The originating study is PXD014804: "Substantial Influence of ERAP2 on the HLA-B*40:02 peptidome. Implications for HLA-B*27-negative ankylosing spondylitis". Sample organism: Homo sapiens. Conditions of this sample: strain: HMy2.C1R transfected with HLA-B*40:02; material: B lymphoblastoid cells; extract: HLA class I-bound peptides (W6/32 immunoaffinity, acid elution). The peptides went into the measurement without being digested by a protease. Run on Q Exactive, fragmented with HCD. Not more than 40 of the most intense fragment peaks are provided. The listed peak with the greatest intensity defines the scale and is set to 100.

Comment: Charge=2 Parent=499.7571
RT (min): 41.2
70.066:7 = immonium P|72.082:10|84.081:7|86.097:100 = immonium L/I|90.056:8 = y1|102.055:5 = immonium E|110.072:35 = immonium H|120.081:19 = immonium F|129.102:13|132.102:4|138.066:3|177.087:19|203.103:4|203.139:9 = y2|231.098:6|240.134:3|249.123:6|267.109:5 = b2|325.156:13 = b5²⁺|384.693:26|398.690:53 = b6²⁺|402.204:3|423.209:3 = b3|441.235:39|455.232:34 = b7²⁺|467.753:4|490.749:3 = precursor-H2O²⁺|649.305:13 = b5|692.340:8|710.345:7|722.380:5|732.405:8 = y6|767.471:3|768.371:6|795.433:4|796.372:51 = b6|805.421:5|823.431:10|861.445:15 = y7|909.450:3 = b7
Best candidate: HERPEFIA
Certainty: near certain
Alternative assignments: none
Chemical formula: C45H67N13O13
Precursor mass error: +1.5 ppm
Explained intensity: 66%
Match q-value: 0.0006
Organism: Homo sapiens
Observed mass: 997.500 Da
Residues whose order the peaks leave open: P4-E5